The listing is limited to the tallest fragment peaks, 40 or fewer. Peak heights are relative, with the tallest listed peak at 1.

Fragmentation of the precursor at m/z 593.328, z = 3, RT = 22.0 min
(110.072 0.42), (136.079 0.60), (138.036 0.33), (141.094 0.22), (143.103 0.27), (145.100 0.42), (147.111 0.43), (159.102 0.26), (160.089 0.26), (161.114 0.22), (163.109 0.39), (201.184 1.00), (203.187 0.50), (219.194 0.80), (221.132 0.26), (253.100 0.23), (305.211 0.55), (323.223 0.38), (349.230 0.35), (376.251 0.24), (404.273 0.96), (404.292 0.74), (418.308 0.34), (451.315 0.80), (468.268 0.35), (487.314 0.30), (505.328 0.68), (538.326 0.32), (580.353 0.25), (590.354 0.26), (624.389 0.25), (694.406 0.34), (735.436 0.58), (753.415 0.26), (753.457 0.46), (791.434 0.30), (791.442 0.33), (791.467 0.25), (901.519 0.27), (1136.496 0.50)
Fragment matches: y1 = 451.315 | y2 = 580.353 | y3 = 694.406 | y4 = 791.467 | b1 = 404.273 | b2 = 505.328 | b4 = 753.457 | b2-H2O = 487.314 | b4-H2O = 735.436 | tag ion = 305.211
Peptide: (+304.21)-VTFTFSPNEK(+304.21) (prob. 99%)
Modifications: an iTRAQ 8-plex tag on the N-terminus and an iTRAQ 8-plex tag on K10
Neutral mass: 1776.962 Da

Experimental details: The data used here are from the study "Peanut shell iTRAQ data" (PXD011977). Sample species: Arachis hypogaea. Digestion: trypsin. For these measurements the instrument was TripleTOF 5600.